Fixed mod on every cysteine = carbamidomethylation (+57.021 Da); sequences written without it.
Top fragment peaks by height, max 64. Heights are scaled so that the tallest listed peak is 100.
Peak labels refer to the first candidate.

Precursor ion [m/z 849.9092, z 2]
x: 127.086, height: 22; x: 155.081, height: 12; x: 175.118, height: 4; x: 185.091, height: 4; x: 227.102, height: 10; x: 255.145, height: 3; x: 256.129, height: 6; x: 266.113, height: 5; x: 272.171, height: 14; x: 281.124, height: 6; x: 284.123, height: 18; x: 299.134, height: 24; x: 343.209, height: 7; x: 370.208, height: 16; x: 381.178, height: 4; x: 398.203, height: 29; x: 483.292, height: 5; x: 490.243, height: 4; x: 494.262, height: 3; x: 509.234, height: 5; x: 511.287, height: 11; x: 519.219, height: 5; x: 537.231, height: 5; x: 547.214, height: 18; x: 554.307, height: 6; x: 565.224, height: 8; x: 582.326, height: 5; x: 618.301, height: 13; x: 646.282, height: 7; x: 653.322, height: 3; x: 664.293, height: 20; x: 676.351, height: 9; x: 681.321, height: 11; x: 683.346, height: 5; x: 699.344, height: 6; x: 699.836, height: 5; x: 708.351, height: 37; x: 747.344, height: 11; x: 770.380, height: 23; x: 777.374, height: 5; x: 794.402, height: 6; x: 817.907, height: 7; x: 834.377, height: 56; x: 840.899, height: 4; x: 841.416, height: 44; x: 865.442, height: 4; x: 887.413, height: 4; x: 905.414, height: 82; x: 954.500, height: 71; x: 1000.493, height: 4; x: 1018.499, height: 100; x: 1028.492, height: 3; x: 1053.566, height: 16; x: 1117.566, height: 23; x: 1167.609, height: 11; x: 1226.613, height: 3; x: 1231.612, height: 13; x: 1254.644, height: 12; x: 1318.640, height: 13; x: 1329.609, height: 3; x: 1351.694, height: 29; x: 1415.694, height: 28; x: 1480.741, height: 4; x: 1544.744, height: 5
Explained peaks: 175.12 = y1 | 272.17 = y2 | 343.21 = y3 | 490.24 = y4 | 618.30 = y5 | 747.34 = y6 | 834.38 = y7 | 905.41 = y8 | 1018.50 = y9 | 1117.57 = y10 | 1231.61 = y11 | 1318.64 = y12 | 1415.69 = y13 | 708.35 = y13++ | 1544.74 = y14 | 155.08 = b2 | 284.12 = b3 | 381.18 = b4 | 681.32 = b7 | 794.40 = b8 | 865.44 = b9 | 255.15 = y2-NH3 | 554.31 = y5-CH4SO | 683.35 = y6-CH4SO | 770.38 = y7-CH4SO | 841.42 = y8-CH4SO | 954.50 = y9-CH4SO | 1000.49 = y9-H2O | 1053.57 = y10-CH4SO | 1167.61 = y11-CH4SO | 1254.64 = y12-CH4SO | 1351.69 = y13-CH4SO | 676.35 = y13-CH4SO++ | 699.34 = y13-H2O++ | 699.84 = y13-NH3++ | 1480.74 = y14-CH4SO | 266.11 = b3-H2O | 565.22 = b6-NH3 | 664.29 = b7-NH3 | 777.37 = b8-NH3 | 127.09 = a2 | 256.13 = a3 | 653.32 = a7 | 817.91 = prec-CH4SO++ | 840.90 = prec-H2O++ | 185.09 = int PS | 227.10 = int PE | 281.12 = int PSN-H2O | 299.13 = int PSN | 398.20 = int PSNV | 511.29 = int PSNVL | 582.33 = int PSNVLA
Hits:
#1 GPEPSNVLASEQM[Oxidation]APR [near certain, 99%]
Elemental formula: C70H115N21O26S
Calculated monoisotopic mass: 1697.8043 Da
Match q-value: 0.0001
Organism: Pisum sativum
Neutral mass: 1697.804 Da

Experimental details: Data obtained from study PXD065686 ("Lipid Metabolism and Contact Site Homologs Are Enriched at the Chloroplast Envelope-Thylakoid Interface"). Sample organism: Lathyrus oleraceus. Proteolysis was carried out with trypsin. Mass spectrometer: Orbitrap Eclipse.